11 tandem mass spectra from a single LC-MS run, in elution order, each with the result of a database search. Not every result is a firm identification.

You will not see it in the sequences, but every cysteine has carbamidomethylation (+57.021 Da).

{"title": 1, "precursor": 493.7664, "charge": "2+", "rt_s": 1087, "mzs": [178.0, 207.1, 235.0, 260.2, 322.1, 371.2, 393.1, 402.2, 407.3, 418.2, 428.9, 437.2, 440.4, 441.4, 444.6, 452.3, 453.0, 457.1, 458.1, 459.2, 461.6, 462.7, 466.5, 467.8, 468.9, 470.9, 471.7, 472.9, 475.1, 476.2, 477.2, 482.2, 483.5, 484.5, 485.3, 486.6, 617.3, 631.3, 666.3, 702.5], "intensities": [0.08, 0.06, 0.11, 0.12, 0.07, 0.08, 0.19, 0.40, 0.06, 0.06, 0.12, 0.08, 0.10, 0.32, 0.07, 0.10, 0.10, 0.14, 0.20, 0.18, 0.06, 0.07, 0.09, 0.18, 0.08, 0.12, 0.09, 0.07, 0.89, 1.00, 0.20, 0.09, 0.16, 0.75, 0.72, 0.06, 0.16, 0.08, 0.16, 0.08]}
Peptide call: AAAAAAAAAAEK
Assignment confidence: 0.55
Ion assignments: 418.2 y4, 484.5 p-H2O²⁺, 631.3 y7, 702.5 y8

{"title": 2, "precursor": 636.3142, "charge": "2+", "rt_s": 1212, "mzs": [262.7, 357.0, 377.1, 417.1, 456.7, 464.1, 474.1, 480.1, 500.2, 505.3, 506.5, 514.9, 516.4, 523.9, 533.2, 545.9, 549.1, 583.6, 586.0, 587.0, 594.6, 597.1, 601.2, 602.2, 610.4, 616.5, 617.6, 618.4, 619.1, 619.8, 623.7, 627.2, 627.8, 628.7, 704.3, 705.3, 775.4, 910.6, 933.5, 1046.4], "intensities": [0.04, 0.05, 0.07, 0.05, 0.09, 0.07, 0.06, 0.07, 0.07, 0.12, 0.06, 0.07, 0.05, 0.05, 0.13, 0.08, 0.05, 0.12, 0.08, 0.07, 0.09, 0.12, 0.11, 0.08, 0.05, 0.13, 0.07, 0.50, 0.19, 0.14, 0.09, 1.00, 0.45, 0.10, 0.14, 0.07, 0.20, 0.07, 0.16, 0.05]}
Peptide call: QPIGTAAQGADDK
Assignment confidence: 0.85
Ion assignments: 377.1 y3, 480.1 b5-NH3, 505.3 y5, 523.9 y11²⁺, 627.2 p-H2O²⁺, 704.3 y7, 705.3 y7+i, 775.4 y8, 933.5 y10, 1046.4 y11

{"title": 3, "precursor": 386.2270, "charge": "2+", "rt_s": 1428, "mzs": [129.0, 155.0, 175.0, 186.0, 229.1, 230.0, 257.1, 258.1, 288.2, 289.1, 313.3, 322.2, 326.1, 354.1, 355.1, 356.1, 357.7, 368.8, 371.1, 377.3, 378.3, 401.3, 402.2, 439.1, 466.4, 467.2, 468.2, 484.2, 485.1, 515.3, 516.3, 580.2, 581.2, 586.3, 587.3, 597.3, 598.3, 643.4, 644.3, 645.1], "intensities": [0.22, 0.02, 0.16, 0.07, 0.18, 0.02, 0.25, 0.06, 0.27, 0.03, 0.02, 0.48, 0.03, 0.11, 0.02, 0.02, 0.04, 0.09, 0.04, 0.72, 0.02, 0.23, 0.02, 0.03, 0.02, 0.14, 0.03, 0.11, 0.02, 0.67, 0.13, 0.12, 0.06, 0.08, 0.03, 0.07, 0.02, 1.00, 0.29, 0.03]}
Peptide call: GAGANILR
Assignment confidence: 0.95
Ion assignments: 129.0 b2, 175.0 y1, 186.0 b3, 229.1 a4, 257.1 b4, 288.2 y2, 322.2 y6²⁺, 354.1 b5-NH3, 355.1 b5-NH3+i, 357.7 y7²⁺, 371.1 b5, 377.3 p-H2O²⁺, 401.3 y3, 402.2 y3+i, 467.2 b6-NH3, 468.2 b6-NH3+i, 484.2 b6, 485.1 b6+i, 515.3 y4, 516.3 y4+i, 580.2 b7-NH3, 581.2 b7-NH3+i, 586.3 y5, 587.3 y5+i, 597.3 b7, 598.3 b7+i, 643.4 y6, 644.3 y6+i

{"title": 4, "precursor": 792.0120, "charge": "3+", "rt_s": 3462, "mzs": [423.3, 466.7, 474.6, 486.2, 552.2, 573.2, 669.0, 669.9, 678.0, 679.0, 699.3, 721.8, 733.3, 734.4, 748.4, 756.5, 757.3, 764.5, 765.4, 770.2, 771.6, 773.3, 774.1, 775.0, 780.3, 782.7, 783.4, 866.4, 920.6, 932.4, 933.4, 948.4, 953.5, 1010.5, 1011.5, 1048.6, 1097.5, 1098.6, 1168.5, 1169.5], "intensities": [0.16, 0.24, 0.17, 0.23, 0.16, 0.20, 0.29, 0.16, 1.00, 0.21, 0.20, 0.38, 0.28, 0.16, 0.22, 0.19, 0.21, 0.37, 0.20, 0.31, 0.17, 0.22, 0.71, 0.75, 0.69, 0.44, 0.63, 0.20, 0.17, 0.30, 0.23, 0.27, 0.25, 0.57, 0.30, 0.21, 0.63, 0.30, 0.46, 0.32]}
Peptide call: M(ox)LMDGAIEYEDGTPATEAQMGK
Assignment confidence: 0.30
Competing matches: MLM(ox)DGAIEYEDGTPATEAQMGK (prob. 0.25)
These differ only in where the modification sits.
Ion assignments under the best match: 466.7 y9²⁺, 721.8 b13²⁺, 748.4 b7, 764.5 y7, 765.4 y7+i, 770.2 b14²⁺, 932.4 y9, 933.4 y9+i, 1048.6 y20-H2O²⁺

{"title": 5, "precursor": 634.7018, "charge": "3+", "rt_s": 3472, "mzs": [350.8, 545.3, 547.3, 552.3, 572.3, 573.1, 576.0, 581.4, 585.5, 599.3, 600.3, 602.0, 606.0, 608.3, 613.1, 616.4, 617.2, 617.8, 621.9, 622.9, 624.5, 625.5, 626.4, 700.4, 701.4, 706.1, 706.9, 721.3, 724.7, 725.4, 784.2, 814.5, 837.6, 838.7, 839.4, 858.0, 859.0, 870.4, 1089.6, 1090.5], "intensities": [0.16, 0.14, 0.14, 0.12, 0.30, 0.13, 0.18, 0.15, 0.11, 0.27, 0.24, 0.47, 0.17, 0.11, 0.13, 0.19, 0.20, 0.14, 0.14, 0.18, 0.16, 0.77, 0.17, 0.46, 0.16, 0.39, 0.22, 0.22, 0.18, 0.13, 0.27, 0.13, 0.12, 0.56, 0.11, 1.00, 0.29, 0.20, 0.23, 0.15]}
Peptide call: LLAGVTIAHGGVIPNINSR
Assignment confidence: 0.80
Ion assignments: 350.8 y6²⁺, 545.3 b12²⁺, 602.0 b13²⁺, 617.8 y12²⁺, 700.4 y6, 701.4 y6+i, 725.4 y14²⁺, 838.7 y17²⁺, 1089.6 b12, 1090.5 b12+i

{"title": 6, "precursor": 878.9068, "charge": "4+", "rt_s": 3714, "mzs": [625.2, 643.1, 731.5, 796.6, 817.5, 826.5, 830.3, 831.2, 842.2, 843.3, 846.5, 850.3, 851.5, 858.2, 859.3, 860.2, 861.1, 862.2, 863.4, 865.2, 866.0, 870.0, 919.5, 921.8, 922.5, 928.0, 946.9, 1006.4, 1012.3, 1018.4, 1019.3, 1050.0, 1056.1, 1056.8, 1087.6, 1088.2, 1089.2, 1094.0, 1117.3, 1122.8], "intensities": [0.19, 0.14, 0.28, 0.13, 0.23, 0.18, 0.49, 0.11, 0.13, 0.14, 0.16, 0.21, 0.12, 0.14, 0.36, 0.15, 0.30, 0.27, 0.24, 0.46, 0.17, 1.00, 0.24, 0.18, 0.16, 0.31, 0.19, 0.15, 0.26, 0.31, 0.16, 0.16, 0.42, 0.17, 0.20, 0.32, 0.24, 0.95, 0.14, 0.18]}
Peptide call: KEAENCDCLQGFQVCHSLGGGTGSGMGTLLISK via the M+1 peak
Assignment confidence: 0.45
Competing matches: KEAEDCDCLQGFQVCHSLGGGTGSGMGTLLISK (prob. 0.45)
Different peptides fit this precursor.
Ion assignments under the best match: 731.5 y7, 865.2 b24³⁺, 919.5 y9, 928.0 b26³⁺, 1006.4 y10, 1018.4 b29³⁺

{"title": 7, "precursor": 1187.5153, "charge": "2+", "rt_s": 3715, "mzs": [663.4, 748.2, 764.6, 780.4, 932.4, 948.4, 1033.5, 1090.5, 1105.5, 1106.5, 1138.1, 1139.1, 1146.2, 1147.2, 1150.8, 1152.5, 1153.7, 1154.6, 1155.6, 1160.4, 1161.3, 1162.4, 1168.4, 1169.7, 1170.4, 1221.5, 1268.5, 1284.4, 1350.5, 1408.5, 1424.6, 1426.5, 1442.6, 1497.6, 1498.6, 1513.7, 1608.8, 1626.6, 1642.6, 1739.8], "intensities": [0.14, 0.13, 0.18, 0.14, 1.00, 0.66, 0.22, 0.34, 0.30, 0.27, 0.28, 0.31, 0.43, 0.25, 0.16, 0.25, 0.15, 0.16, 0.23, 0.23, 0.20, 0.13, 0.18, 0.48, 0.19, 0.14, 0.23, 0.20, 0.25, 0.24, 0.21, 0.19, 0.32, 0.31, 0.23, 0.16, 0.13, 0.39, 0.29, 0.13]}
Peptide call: MLM(ox)DGAIEYEDGTPATEAQMGK
Assignment confidence: 0.50
Competing matches: M(ox)LMDGAIEYEDGTPATEAQMGK (prob. 0.35)
These differ only in where the modification sits.
Ion assignments under the best match: 663.4 y6, 748.2 b7, 932.4 y9, 1033.5 y10, 1090.5 y11, 1152.5 b10-NH3, 1169.7 b10, 1284.4 b11, 1424.6 b13-H2O, 1442.6 b13, 1497.6 y14, 1498.6 y14+i, 1626.6 y15, 1739.8 y16

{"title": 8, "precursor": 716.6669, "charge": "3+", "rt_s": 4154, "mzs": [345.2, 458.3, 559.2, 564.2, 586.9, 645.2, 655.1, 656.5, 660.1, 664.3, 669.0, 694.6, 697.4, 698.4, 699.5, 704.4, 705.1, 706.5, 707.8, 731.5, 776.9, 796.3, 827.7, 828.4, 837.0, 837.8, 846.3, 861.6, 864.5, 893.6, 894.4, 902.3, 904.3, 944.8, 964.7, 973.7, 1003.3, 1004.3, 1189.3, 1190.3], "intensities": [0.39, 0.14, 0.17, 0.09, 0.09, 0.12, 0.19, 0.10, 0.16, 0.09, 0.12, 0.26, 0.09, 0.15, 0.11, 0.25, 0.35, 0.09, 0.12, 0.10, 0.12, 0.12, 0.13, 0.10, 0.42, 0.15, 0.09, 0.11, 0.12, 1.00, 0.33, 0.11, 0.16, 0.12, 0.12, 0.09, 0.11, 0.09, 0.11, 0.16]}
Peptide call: AMMDEYYVGEIDATTIPTK
Assignment confidence: 0.99
Ion assignments: 345.2 y3, 458.3 y4, 559.2 y5, 704.4 y13²⁺, 731.5 y7, 776.9 y14-H2O²⁺, 828.4 y8-H2O, 837.0 b15-H2O²⁺, 846.3 y8, 893.6 b16-H2O²⁺, 902.3 b16²⁺, 904.3 b7, 973.7 y17²⁺, 1003.3 b8, 1189.3 b10

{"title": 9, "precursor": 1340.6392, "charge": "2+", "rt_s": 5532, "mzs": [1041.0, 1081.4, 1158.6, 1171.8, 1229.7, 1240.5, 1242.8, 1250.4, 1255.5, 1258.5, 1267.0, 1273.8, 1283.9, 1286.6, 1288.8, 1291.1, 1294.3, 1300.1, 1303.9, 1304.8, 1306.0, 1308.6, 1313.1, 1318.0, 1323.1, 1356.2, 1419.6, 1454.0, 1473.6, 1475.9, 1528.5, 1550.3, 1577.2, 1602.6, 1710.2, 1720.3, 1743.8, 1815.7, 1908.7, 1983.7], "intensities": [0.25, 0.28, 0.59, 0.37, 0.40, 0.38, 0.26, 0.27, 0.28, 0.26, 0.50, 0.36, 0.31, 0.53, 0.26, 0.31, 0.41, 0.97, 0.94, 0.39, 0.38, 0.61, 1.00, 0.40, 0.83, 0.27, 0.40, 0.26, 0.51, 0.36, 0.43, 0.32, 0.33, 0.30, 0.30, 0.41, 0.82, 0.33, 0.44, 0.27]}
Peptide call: NPEEIPWAAAGAEYVVESTGVFTDK
Assignment confidence: 0.25
Ion assignments: 1283.9 y24²⁺, 1473.6 y13, 1743.8 y17

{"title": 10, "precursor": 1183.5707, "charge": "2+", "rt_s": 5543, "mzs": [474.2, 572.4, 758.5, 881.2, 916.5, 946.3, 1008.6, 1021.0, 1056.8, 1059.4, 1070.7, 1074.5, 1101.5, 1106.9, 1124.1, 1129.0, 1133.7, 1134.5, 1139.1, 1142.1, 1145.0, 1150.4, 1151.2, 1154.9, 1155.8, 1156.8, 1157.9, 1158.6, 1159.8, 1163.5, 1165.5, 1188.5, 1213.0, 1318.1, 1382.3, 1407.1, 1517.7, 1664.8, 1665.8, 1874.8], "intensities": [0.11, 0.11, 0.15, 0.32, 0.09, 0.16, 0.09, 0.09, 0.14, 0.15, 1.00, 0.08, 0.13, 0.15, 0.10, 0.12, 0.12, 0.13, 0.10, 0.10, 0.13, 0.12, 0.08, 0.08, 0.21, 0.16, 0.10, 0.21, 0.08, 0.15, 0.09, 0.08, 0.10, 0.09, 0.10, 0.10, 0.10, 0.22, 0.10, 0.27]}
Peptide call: EPPPAPLFEAEELTSWSFYR
Assignment confidence: 0.90
Ion assignments: 474.2 b5-H2O, 572.4 y4, 758.5 y5, 946.3 y7, 1059.4 y8, 1070.7 y18²⁺, 1188.5 y9, 1517.7 y12, 1664.8 y13, 1665.8 y13+i, 1874.8 y15

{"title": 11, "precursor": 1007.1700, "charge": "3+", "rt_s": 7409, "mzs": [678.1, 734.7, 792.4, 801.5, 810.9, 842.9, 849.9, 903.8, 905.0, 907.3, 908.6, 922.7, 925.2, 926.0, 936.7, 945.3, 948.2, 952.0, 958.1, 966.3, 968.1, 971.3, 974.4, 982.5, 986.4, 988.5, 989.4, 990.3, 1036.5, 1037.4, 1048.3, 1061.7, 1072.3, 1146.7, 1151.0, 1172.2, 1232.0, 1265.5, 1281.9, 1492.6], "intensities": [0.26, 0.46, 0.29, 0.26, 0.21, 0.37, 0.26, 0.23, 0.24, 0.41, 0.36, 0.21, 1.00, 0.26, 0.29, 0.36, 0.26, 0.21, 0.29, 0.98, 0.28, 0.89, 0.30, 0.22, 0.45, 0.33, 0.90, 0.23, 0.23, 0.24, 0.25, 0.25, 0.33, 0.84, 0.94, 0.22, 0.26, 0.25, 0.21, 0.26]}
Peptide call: DLVM(ox)LLFETSLLTSGFSLEDPNTFGTR
Assignment confidence: 0.60
Ion assignments: 792.4 y7, 907.3 y8, 971.3 y18²⁺, 1036.5 y9, 1492.6 b13

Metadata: Digestion of the proteins employed trypsin. Peptides were fragmented with CID. Fragment m/z values are accurate only to about 0.5.